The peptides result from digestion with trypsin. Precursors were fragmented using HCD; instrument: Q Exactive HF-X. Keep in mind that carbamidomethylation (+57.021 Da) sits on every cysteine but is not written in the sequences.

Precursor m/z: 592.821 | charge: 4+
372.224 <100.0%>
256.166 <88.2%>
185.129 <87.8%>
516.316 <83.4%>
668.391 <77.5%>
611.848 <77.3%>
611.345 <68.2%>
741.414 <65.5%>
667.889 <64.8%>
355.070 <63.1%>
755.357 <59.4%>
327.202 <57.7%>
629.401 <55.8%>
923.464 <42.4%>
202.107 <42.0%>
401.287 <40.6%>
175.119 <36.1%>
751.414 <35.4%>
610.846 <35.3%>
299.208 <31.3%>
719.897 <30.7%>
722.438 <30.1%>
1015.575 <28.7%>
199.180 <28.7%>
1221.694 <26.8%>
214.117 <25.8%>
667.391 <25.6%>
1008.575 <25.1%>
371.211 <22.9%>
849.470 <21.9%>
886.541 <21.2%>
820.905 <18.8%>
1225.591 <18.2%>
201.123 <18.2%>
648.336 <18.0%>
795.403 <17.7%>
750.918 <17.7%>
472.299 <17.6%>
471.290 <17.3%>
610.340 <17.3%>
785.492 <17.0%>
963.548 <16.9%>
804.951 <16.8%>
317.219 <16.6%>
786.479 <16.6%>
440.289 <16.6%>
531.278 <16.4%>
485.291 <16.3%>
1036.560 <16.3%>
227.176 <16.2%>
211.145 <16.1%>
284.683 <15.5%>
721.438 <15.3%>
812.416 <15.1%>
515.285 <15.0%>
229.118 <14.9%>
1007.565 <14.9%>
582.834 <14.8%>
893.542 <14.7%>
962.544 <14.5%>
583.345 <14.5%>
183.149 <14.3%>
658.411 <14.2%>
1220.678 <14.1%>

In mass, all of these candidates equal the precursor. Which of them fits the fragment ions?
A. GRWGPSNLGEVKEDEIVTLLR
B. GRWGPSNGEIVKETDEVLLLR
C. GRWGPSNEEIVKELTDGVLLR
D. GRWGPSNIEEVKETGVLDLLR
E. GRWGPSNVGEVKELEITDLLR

GRWGPSNIEEVKETGVLDLLR, option D. Matched fragment ions of the b and y series: 5 for A, 4 for B, 7 for C, 12 for D and 5 for E.

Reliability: 0.99
Ions assigned: 175.119 is y1, 229.118 is b4++, 401.287 is y3, 516.316 is y4, 629.401 is y5, 750.918 is y13++, 755.357 is b7, 785.492 is y7, 820.905 is b15++, 886.541 is y8, 1015.575 is y9, 1225.591 is b11
Likely also present: LAAAILGGVDGIHIVPGAK/3 at m/z 591.35, with 185.129 is b2, 256.166 is b3, 327.202 is b4, 372.224 is y4, 440.289 is b5, 471.290 is y5, 721.438 is y7